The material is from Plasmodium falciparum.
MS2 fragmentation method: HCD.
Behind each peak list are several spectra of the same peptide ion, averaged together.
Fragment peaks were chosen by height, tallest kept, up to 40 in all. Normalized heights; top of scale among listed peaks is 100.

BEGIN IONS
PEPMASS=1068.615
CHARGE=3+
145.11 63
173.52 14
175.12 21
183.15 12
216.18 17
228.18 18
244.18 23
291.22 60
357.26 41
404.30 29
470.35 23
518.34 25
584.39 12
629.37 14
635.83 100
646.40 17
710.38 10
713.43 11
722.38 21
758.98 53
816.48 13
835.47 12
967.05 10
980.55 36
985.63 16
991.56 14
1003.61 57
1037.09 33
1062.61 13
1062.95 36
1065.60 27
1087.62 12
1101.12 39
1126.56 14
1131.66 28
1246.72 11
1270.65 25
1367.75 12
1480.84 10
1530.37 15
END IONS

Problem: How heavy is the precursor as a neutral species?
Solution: 3202.823 Da. Working: subtract the proton mass 1.00728 from the m/z, then multiply by 3.

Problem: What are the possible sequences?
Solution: [iTRAQ4plex]-VLINEK[iTRAQ4plex]LC[Carbamidomethyl]ENADK[iTRAQ4plex]LGAPFLQNLK[iTRAQ4plex] (prob. 0.99)

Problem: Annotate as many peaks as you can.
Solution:
mz,ion
145.11,cleaved tag
291.22,y1
1003.61,y7
758.98,y11(2+)
357.26,b2
1101.12,b16(2+)
980.55,b13(2+)
1062.95,prec-17(3+)
1037.09,b14(2+)
404.30,y2
1131.66,y9
1065.60,b15(2+)
518.34,y3
470.35,b3
244.18,b1
216.18,a1
646.40,y4
985.63,b6
629.37,y4-17
1062.61,prec-18(3+)
584.39,b4
1367.75,y20(2+)
713.43,b5
1480.84,y22(2+)

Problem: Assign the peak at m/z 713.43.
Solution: Assignment for m/z 713.43: b5, i.e. the first 5 residues (VLINE), charge 1+.

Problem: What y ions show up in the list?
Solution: y1, y2, y3, y4, y7, y9, y11, y20 and y22.